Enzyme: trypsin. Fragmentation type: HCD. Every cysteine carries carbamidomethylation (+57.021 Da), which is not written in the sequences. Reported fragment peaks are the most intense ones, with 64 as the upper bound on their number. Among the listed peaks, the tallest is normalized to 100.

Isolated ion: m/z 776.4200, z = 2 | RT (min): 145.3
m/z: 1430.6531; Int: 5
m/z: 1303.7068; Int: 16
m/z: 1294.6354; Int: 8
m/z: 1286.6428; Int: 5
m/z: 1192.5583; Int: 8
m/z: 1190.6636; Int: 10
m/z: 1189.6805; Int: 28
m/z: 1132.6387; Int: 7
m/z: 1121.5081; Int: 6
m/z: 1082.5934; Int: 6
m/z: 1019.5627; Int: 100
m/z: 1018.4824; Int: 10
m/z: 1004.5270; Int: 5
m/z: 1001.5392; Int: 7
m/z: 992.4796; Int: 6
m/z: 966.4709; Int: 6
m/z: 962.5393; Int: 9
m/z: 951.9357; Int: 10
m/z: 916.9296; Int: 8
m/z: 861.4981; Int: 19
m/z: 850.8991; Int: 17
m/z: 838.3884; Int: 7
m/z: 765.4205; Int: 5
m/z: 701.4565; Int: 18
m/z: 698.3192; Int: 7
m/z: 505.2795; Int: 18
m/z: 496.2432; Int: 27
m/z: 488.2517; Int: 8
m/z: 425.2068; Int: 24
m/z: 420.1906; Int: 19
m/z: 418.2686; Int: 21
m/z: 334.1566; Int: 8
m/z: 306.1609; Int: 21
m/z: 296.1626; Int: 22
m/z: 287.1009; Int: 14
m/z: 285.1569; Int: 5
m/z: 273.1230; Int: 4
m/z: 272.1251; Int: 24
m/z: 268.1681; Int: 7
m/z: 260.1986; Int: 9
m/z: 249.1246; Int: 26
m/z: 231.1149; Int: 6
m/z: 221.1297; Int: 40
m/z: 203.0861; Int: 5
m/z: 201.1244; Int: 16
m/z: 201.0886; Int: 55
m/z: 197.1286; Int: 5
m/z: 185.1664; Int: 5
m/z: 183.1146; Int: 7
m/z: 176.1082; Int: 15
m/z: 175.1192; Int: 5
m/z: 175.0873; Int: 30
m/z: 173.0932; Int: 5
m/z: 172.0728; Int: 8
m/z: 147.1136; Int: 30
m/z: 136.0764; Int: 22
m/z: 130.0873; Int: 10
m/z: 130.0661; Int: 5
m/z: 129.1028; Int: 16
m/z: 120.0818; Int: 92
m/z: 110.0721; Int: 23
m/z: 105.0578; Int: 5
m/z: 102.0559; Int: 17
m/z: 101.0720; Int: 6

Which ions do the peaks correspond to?
imm F 120.0818
y1-H2O 129.1028
y1-NH3 130.0873
y1 147.1136
int NG 172.0728
int LS-H2O 183.1146
int LS 201.1244
a2 221.1297
b2-H2O 231.1149
b2 249.1246
y2 260.1986
int TNG 273.1230
int NGL 285.1569
y4 418.2686
b4 420.1906
y7 701.4565
y8 861.4981
y9 962.5393
y10 1019.5627
y11 1132.6387
y13 1303.7068

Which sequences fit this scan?
FTNGLGTCGLLSALK (firm)

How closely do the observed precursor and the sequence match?
Expected m/z 776.4136; deviation +8.2 ppm.